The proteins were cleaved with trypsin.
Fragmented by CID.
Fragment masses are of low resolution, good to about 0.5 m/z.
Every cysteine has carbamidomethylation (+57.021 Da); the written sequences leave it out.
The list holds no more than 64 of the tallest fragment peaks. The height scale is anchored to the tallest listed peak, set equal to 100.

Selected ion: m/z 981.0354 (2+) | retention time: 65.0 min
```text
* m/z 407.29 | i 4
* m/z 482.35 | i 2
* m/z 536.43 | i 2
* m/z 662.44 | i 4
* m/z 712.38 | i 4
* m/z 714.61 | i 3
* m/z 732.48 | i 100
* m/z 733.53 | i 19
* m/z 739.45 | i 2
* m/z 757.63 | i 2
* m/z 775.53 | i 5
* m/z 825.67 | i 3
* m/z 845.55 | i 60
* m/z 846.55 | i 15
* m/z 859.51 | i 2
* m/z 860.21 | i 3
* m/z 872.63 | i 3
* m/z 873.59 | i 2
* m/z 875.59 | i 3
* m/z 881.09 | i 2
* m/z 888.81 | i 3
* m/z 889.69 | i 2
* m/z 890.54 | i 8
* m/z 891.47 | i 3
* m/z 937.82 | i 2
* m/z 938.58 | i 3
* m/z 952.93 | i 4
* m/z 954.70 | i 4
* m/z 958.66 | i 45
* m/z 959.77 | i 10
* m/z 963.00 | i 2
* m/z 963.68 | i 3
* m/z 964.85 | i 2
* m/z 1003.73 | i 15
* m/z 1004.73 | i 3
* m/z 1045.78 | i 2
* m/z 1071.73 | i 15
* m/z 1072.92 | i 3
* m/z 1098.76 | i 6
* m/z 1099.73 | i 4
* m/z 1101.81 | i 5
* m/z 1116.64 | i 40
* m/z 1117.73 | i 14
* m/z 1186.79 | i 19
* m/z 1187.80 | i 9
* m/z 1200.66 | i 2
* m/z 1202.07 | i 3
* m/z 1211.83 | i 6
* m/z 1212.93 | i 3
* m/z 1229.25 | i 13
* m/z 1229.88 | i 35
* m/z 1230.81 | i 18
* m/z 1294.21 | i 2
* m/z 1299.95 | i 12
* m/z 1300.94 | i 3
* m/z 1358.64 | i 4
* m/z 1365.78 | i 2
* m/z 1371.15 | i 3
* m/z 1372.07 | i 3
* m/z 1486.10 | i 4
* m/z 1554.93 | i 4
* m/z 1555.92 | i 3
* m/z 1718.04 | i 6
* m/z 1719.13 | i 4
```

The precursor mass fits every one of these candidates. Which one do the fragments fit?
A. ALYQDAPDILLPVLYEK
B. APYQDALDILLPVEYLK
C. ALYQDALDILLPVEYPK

C fits best.

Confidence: very high
Peak assignments: y(3) (407.29); y(4) (536.43); b(6) (662.44); y(6) (732.48); y(6) 13C (733.53); b(7)-H2O (757.63); b(7) (775.53); y(7) (845.55); y(7) 13C (846.55); b(8)-H2O (872.63); b(8) (890.54); b(8) 13C (891.47); y(8) (958.66); y(8) 13C (959.77); b(9) (1003.73); b(9) 13C (1004.73); y(9) (1071.73); y(9) 13C (1072.92); b(10)-H2O (1098.76); b(10) (1116.64); b(10) 13C (1117.73); y(10) (1186.79); y(10) 13C (1187.80); b(11)-H2O (1211.83); b(11)-H2O 13C (1212.93); b(11) (1229.88); b(11) 13C (1230.81); y(11) (1299.95); y(11) 13C (1300.94); b(14) (1554.93); b(14) 13C (1555.92); b(15) (1718.04); b(15) 13C (1719.13)